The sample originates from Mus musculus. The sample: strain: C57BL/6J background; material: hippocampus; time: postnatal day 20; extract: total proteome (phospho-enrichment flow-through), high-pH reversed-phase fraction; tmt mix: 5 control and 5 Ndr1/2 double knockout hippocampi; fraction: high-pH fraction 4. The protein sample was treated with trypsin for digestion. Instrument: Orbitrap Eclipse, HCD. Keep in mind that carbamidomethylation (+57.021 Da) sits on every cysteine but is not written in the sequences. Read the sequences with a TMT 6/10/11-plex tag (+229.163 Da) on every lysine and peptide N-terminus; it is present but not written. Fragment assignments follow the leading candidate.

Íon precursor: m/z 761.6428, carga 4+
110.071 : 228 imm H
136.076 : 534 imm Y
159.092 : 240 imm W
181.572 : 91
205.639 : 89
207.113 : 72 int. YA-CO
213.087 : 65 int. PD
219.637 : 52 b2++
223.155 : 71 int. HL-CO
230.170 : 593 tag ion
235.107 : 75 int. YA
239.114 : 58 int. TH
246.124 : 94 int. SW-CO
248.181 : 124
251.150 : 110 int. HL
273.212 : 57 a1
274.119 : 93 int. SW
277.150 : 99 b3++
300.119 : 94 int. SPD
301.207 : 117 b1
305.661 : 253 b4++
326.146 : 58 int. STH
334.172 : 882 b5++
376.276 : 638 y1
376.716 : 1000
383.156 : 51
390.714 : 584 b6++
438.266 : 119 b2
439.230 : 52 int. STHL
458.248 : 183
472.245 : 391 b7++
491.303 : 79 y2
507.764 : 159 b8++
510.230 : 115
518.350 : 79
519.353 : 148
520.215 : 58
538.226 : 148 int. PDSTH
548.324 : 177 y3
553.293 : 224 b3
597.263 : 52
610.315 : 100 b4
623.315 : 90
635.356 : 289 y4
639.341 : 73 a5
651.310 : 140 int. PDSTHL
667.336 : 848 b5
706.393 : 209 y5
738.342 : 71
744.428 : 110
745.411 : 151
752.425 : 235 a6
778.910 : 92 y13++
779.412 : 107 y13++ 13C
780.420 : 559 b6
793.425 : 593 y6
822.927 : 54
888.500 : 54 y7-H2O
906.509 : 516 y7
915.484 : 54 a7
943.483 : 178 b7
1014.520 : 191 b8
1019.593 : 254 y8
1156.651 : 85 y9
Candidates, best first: {"AHDGGIYAISWSPDSTHLLSASGDK": "99%"}
Mods: only the fixed ones
Formula: C129[13C]8H209N33[15N]2O43
Calculated monoisotopic mass: 3042.5453 Da
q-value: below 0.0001
Taxon: Mus musculus
Measured neutral mass: 3042.542 Da
Residues whose order the peaks leave open: I9-S12, P13-T16